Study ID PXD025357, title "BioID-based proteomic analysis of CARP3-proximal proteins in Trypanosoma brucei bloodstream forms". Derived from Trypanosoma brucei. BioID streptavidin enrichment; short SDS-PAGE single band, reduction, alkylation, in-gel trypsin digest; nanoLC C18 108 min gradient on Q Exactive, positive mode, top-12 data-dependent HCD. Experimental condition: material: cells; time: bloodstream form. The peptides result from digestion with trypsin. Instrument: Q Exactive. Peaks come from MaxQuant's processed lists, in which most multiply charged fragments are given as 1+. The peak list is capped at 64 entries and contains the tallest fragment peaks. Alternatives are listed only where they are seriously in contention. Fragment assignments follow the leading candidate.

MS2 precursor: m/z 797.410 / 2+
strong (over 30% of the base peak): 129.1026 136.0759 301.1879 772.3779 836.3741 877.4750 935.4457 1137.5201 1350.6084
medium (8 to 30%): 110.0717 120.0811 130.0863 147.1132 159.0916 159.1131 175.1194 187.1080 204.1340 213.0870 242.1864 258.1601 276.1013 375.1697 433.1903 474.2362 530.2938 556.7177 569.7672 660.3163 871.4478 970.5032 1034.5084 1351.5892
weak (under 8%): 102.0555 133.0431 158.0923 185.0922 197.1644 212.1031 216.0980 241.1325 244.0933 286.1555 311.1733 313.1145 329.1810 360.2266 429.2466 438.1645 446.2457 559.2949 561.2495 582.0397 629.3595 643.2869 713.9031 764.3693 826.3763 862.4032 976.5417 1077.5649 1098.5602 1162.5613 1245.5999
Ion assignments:
y1 +K: 147.11
y2 +G: 204.13
y3 +P: 301.19
y5 +GA: 429.25
y6 +T: 530.29
y7 +V: 629.36
y9 +TF: 877.48
y10 +V: 976.54
b2 +SV: 187.11
y1-18: 129.10
y1-17: 130.09
a2: 159.11
int(VTGA): 329.18
immonium E: 102.06
immonium F: 120.08
Assignment: SVENSTVTFVTGAPGK (confidence 99%)
PTMs: none; Formula: C69H112N18O25; Matched intensity: 34%; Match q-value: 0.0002; From protein: Protein kinase, putative (Tb11.01.5650, Q382D0); Neutral mass: 1592.805 Da